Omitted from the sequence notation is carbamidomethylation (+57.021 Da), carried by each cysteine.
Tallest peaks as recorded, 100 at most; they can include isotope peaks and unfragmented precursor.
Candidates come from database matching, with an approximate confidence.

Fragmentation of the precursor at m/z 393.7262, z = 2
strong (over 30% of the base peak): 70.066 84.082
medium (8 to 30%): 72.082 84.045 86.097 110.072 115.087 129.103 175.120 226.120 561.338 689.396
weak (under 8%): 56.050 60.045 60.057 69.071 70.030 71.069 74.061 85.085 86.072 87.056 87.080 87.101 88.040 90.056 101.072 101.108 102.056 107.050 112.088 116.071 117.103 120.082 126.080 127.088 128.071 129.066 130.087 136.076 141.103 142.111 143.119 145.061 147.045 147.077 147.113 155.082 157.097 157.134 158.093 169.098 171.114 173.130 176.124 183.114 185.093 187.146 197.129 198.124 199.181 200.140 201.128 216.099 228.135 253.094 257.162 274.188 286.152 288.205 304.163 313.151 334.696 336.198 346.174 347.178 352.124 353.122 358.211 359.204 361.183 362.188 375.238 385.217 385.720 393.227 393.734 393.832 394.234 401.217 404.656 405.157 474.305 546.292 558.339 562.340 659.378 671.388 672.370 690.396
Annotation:
immonium S: 60.05
immonium P: 70.07
immonium P 13C: 71.07
immonium V: 72.08
immonium T: 74.06
immonium Q-NH3: 84.05
immonium Q: 101.07
immonium R-NH3: 112.09
y1-NH3: 158.09
y1: 175.12
y1 13C: 176.12
a2: 198.12
int. QS: 216.10
b2: 226.12
y2-NH3: 257.16
y2: 274.19
b3: 313.15
y6-H2O^2: 336.20
y3-NH3: 358.21
y3: 375.24
prec-NH3^2: 385.22
prec-NH3^2 13C: 385.72
y4: 474.31
y5: 561.34
y5 13C: 562.34
y6-H2O: 671.39
y6-NH3: 672.37
y6: 689.40
y6 13C: 690.40
Peptide matches:
#1 PQSVTVR 0.99
Molecular formula: C33H59N11O11
Precursor mass error: -2.2 ppm
Explained intensity: 51%
Bonds covered: 6 of 6
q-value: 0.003
Source protein: Wings apart-like protein homolog (WAPL, Q7Z5K2)
Residues: 576-582
Species: Homo sapiens
Observed mass: 785.438 Da

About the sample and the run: Species sampled: Homo sapiens. The study maps proteins released by human myeloid cells undergoing TNF-induced apoptosis or necroptosis using label-free proteomics in time-course experiments. These runs are total proteomes of cells treated with vehicle, a caspase inhibitor, or TNF plus a SMAC mimetic for 1 to 7 hours. Proteins were digested with trypsin. Frag. method: HCD.